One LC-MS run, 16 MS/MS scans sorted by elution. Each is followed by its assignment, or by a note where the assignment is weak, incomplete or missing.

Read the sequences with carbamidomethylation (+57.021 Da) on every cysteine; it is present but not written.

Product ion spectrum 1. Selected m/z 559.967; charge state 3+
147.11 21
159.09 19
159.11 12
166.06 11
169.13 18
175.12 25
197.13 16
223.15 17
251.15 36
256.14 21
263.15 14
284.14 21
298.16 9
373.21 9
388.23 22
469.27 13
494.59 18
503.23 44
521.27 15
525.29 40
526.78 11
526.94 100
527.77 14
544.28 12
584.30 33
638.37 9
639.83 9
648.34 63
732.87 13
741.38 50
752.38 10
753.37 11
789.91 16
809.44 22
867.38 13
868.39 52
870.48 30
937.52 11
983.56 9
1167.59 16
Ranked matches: unknown

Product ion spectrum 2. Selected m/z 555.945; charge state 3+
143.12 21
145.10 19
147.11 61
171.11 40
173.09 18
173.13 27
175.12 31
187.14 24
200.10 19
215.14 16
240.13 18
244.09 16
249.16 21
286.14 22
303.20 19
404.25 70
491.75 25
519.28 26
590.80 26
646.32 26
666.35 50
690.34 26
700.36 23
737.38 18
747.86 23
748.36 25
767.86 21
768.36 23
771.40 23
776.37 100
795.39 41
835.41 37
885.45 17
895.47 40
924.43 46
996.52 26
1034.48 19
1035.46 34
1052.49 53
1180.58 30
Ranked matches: unknown

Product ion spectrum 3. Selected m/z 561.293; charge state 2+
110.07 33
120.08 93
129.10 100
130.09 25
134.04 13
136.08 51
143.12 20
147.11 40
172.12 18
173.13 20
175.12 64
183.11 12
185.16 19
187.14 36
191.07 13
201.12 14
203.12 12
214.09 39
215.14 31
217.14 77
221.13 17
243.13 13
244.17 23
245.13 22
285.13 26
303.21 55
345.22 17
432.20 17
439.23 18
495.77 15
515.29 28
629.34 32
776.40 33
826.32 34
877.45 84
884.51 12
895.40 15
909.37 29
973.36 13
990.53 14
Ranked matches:
#1 MLTFNPDKR, 98%
Fragment annotation:
imm. F 120.08
y1+ 175.12
internal LT-CO 187.14
internal LT 215.14
a2+ 217.14
b2+ 245.13
y2+ 303.21
y7++ 439.23
y8++ 495.77
y4+ 515.29
y5+ 629.34
y6+ 776.40
y7+ 877.45
y8+ 990.53

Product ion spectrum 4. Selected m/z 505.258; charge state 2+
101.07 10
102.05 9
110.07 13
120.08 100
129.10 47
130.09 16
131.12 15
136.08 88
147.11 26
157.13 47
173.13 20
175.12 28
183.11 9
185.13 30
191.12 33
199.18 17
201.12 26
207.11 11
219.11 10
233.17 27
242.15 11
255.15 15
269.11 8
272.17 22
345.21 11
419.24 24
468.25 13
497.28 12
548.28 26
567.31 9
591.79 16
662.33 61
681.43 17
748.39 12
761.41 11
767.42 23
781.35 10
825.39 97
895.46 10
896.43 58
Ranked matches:
#1 LAYNEFPR, 99%
Fragment annotation:
imm. E 102.05
imm. F 120.08
imm. Y 136.08
a2+ 157.13
y1+ 175.12
b2+ 185.13
y2-NH3+ 255.15
y2+ 272.17
y3+ 419.24
y4+ 548.28
y5+ 662.33
y6+ 825.39
y7+ 896.43

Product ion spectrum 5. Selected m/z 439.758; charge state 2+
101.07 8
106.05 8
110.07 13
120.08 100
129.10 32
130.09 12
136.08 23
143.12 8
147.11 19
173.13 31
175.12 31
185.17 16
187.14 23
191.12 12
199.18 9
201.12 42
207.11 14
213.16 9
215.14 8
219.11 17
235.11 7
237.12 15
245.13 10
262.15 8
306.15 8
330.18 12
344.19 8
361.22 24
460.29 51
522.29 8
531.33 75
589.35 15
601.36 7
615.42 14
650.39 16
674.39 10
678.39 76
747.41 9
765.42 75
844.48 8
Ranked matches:
#1 LSFAVVSR, 99%
Fragment annotation:
imm. F 120.08
a2+ 173.13
y1+ 175.12
internal FA-CO 191.12
b2+ 201.12
internal FA 219.11
y2-NH3+ 245.13
y2+ 262.15
internal SFA 306.15
b3-H2O+ 330.18
y3-NH3+ 344.19
y3+ 361.22
y4+ 460.29
y5+ 531.33
y6+ 678.39
y7-H2O+ 747.41
y7+ 765.42

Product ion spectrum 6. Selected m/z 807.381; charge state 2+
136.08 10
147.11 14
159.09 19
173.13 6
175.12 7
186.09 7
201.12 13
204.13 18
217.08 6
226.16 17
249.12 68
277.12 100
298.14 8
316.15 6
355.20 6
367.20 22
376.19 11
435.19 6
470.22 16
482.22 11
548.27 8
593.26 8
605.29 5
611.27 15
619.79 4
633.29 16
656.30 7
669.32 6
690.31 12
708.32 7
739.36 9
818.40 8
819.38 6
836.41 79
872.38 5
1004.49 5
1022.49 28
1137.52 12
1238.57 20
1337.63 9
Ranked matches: none found

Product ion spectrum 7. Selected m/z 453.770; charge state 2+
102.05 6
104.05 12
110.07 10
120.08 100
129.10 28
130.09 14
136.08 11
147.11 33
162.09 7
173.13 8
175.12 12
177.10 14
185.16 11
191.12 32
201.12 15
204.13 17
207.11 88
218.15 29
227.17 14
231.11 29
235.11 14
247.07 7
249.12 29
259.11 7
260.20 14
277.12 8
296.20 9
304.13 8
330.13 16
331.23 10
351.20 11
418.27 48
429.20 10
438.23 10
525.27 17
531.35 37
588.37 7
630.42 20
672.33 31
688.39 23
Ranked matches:
#1 EFVISLAK, 98%
Fragment annotation:
a1+ 102.05
imm. F 120.08
y1-H2O+ 129.10
y1-NH3+ 130.09
y1+ 147.11
y2-NH3+ 201.12
y2+ 218.15
a2+ 249.12
b2-H2O+ 259.11
b2+ 277.12
y3+ 331.23
y4+ 418.27
y5+ 531.35
y6+ 630.42

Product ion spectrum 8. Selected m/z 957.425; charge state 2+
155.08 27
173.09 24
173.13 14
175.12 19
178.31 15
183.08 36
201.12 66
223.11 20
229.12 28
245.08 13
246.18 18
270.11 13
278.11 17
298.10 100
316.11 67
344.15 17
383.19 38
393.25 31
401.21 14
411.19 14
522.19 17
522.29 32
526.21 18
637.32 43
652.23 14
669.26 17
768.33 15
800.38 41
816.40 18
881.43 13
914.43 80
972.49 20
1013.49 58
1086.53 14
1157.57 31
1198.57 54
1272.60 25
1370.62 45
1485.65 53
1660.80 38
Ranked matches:
#1 EADVDGDGQINYDEFVK, 90%
Fragment annotation:
a2+ 173.09
b2-H2O+ 183.08
y2+ 246.18
b3-H2O+ 298.10
b3+ 316.11
y3+ 393.25
internal NYDE 522.19
y4+ 522.29
y5+ 637.32
y6+ 800.38
y7+ 914.43

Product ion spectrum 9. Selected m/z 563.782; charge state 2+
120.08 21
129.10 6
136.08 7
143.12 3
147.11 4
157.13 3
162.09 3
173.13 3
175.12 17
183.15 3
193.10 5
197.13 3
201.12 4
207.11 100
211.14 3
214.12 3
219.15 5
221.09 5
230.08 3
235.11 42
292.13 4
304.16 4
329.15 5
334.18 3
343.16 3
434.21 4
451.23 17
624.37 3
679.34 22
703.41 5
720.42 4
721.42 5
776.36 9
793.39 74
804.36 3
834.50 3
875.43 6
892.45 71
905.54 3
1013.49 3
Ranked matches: no confident match

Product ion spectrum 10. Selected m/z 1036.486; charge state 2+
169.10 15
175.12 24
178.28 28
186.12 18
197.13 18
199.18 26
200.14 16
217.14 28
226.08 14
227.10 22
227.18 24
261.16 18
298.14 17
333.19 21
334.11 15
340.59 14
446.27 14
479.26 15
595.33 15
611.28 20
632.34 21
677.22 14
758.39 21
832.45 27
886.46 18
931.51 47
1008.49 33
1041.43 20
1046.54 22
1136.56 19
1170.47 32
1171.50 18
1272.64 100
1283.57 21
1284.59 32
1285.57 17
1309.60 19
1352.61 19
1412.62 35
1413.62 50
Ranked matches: no confident match

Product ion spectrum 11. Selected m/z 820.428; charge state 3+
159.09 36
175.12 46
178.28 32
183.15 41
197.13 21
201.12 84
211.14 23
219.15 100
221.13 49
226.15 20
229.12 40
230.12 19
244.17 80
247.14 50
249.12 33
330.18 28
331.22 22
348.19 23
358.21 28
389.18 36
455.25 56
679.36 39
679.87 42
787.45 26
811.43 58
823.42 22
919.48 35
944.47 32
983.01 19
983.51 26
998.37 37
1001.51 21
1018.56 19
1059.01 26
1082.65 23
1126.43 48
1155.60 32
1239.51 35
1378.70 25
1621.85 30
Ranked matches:
#1 VFTFTQNPQQLHVFETAINPK, 90%
Fragment annotation:
a2+ 219.15
y2-H2O+ 226.15
y2+ 244.17
b2+ 247.14
b3-H2O+ 330.18
b3+ 348.19
y3+ 358.21
y14++ 811.43
y8+ 919.48
y17++ 983.01
y17++ M+1 983.51
y9-NH3+ 1001.51
y9+ 1018.56
y10+ 1155.60
y14+ 1621.85

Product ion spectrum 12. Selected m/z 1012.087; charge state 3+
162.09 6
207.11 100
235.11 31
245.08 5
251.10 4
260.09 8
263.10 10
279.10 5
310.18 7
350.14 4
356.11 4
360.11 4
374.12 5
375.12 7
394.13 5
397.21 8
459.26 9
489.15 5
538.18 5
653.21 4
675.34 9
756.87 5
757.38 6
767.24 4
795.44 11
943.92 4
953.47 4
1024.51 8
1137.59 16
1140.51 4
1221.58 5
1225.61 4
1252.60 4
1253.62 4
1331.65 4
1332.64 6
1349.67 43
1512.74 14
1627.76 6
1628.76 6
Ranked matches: none found

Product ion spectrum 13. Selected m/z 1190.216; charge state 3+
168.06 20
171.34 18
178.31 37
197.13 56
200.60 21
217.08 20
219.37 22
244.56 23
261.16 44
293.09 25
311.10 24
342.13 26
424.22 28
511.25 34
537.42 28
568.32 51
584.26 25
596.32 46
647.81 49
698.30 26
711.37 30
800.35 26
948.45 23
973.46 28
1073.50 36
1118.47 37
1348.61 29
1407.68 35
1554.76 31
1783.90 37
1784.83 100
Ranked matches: not identified

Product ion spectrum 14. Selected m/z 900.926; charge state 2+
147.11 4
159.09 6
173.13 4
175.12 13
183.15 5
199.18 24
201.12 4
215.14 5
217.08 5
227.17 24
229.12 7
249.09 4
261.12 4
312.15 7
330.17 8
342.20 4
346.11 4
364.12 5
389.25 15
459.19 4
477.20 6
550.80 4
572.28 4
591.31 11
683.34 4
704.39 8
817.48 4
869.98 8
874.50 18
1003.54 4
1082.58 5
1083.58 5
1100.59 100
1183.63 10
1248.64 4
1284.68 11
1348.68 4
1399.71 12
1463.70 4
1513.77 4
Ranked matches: not identified

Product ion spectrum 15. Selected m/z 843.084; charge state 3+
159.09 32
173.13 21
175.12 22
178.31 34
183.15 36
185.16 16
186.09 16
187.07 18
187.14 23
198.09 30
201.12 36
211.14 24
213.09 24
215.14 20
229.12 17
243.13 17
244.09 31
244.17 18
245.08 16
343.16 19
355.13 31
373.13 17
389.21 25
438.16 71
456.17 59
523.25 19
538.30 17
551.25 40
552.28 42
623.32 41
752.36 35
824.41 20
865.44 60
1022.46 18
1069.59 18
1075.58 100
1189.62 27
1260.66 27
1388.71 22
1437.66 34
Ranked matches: no confident match

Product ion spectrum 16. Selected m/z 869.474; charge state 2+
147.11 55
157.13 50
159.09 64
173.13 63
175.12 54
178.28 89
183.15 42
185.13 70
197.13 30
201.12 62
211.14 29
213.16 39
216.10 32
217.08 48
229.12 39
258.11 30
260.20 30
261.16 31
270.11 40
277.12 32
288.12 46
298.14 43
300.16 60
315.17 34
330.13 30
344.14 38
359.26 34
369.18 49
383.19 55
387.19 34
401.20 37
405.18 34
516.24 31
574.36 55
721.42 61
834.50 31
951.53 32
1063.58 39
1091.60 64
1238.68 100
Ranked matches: unassigned

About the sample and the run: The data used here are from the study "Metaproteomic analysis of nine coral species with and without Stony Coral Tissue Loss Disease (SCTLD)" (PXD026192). Recorded for this sample: organism: Meandrina meandrites; material: coral nubbin (tissue with skeleton). Cleaved with trypsin. Spectra were acquired on Orbitrap Fusion Lumos.